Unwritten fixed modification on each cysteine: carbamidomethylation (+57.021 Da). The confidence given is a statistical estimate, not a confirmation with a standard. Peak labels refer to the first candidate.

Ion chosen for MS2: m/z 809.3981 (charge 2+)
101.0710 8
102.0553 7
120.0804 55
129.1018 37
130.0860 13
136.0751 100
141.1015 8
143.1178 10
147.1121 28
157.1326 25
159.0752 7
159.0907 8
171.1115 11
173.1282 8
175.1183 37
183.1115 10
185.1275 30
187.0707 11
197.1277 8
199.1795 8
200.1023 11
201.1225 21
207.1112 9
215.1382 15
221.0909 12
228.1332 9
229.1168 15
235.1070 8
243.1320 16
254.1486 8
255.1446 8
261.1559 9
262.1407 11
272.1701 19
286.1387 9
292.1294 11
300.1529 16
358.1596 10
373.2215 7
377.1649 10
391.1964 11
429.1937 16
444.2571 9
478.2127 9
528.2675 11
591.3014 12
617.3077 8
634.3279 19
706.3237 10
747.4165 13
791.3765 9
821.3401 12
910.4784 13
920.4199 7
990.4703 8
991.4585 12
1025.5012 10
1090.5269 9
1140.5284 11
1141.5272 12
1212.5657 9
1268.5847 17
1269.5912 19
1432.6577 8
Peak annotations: 147.1121 -> y1; 262.1407 -> y2; 377.1649 -> y3; 478.2127 -> y4; 591.3014 -> y5; 706.3237 -> y6; 821.3401 -> y7; 920.4199 -> y8; 991.4585 -> y9; 1090.5269 -> y10; 187.0707 -> b2; 300.1529 -> b3; 429.1937 -> b4; 528.2675 -> b5; 129.1018 -> y1-18; 130.0860 -> y1-17; 159.0752 -> a2; 286.1387 -> AVN(deam) internal; 358.1596 -> DLE internal; 102.0553 -> imm. E
Proposed peptide: ADLEVVAVN(deam)DLTDN(deam)K
Confidence: confident
Modifications: deamidation on N9 and deamidation on N14 | Formula: C68H112N16O29 | Theoretical neutral mass: 1616.7781 Da | Error: +2.2 ppm | Cleavages seen: 13 of 14 | Observed mass: 1616.782 Da

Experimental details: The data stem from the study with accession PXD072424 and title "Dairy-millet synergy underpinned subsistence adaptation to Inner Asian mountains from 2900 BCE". Conditions of this sample: organism: Homo sapiens; material: dental calculus; extract: EDTA demineralization, FASP tryptic digest. enzyme=trypsin. Recorded on Q Exactive HF.